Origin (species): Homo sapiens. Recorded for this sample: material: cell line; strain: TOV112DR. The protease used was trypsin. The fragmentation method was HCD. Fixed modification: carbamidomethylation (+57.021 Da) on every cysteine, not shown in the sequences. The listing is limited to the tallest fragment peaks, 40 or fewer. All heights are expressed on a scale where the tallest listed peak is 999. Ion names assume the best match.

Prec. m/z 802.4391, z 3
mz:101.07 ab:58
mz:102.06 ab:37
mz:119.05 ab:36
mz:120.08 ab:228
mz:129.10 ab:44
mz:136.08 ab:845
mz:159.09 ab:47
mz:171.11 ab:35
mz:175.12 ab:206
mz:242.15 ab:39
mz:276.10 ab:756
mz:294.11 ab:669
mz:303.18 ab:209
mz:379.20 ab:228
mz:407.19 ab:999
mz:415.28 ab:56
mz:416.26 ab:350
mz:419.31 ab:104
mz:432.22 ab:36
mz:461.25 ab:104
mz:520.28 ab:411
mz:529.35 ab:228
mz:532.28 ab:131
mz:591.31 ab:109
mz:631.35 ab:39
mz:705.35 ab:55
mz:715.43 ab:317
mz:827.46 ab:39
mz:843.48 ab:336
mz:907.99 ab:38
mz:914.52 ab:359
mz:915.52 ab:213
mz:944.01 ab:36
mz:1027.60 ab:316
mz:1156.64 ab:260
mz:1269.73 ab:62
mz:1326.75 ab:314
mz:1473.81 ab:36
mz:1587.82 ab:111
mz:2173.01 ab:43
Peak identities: [(407.19, "b3"), (136.08, "Imm-Y"), (276.10, "b2-H2O"), (294.11, "b2"), (520.28, "b4"), (914.52, "y7"), (416.26, "y3"), (843.48, "y6"), (715.43, "y5"), (1027.60, "y8"), (1326.75, "y11"), (1156.64, "y9"), (120.08, "Imm-F"), (379.20, "a3"), (529.35, "y4"), (303.18, "y2"), (175.12, "y1"), (591.31, "b5"), (1269.73, "y10"), (101.07, "Imm-Q"), (705.35, "b7"), (159.09, "Imm-W"), (242.15, "int(IQ)"), (907.99, "y17²⁺"), (102.06, "Imm-E"), (1473.81, "y12"), (171.11, "int(GL)")]
Likeliest peptide: [Carbamyl]-SYIIAGGLGGFGLELAQWLIQR
Confidence: confident
Mods: carbamylation on the N-terminus
Chemical formula: C112H173N29O30
Calculated mass: 2404.2903 Da
Mass error: +2.1 ppm
From protein: Fatty acid synthase (FASN, P49327)
Organism: Homo sapiens
Measured neutral mass: 2404.295 Da
Order not fixed by the main ion series: S1-Y2, L8-G10